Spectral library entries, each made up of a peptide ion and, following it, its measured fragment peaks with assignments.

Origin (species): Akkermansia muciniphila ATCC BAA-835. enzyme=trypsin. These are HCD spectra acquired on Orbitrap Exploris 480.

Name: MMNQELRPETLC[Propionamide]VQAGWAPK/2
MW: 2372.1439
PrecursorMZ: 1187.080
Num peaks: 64
129.102 12 y1-H2O
130.065 7
130.086 3 y1-NH3
131.944 6
131.959 14
132.000 7
132.014 20
132.070 8
147.113 12 y1
159.092 14 Imm-W
226.155 16 y2-H2O
244.165 100 y2
315.202 37 y3
402.180 3 C[Propionamide]VQ internal
501.281 8 y4
558.303 17 y5
629.340 13 y6
706.836 4
707.338 5
756.363 4
757.395 9 y7
759.351 4 b12 2+
759.851 5 b12 2+ isotope
856.464 4 y8
870.963 5
873.412 7
903.416 15 b7
908.932 9
937.444 10
1016.486 4
1030.494 10 y9
1030.975 7
1056.535 4
1057.497 5
1065.534 3
1066.003 20
1066.978 6
1129.521 5 b9
1130.510 5
1152.562 3
1166.589 3
1170.567 4
1178.584 7 precursor-NH3 2+
1179.075 23
1343.649 6 b11
1344.647 10
1470.754 3 y13
1471.727 7
1472.750 4
1518.675 4
1519.699 4
1589.769 3
1616.750 4 b13
1617.762 11
1618.745 7
1745.815 5
1816.856 5
1873.877 6
1874.903 4
2059.978 7
2060.909 5
2103.026 5
2103.991 3
2130.997 14
Probability correct: 0.90

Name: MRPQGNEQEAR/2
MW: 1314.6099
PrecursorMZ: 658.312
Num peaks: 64
104.053 6 Imm-M
112.087 10 Imm-R-NH3
129.102 75
143.118 12
158.093 6 y1-NH3
175.119 69 y1
229.131 7 y2-NH3
244.165 26
246.156 68 y2
271.122 53 b2-NH3
271.185 8
288.149 37 b2
325.153 9
343.164 7
344.165 8
396.191 15
397.191 20
415.202 9
418.242 7
428.250 16
444.737 24
446.276 10
472.215 36
503.255 12 y4
509.259 8
513.277 6
514.743 47 y9 2+
515.257 11
530.191 10
545.262 6
564.793 30
573.305 62
580.307 7
601.354 21
614.325 10
622.838 8
628.331 7
637.334 9
640.362 17
640.842 10
641.340 23
649.354 49
649.846 99
713.367 8
715.369 9
730.405 7
784.418 7
801.436 10
803.361 17 y7
813.364 17 b7
861.414 6
871.441 19
888.464 25
941.437 8 b8
1000.490 19
1017.503 20
1018.525 8
1028.476 100 y9
1042.475 16 a9
1070.469 53 b9
1113.525 6
1141.576 34
1159.592 18
1160.615 6
Probability correct: 0.99